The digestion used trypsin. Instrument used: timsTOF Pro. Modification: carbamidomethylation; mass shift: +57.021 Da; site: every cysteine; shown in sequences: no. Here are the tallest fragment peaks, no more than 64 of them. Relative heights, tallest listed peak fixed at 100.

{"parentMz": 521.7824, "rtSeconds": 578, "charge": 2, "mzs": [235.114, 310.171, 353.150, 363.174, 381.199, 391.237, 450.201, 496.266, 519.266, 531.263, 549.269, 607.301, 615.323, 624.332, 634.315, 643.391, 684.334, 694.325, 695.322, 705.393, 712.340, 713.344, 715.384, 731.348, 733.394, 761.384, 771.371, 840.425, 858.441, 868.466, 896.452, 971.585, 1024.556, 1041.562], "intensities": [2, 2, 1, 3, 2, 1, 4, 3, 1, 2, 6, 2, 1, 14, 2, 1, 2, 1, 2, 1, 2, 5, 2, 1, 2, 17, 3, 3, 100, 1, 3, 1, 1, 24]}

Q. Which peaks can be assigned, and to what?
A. [(858.441, "y_7"), (761.384, "y_6"), (624.332, "y_5"), (496.266, "y_4"), (896.452, "b_8"), (840.425, "y_7-H2O"), (363.174, "internal PHQ"), (381.199, "y_6^2"), (712.340, "internal PHQSVY"), (733.394, "b_7"), (715.384, "b_7-H2O"), (607.301, "y_5-NH3"), (634.315, "b_6"), (310.171, "y_2"), (868.466, "a_8")]

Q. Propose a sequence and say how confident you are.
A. ALPHQSVYK (near certain, 99%)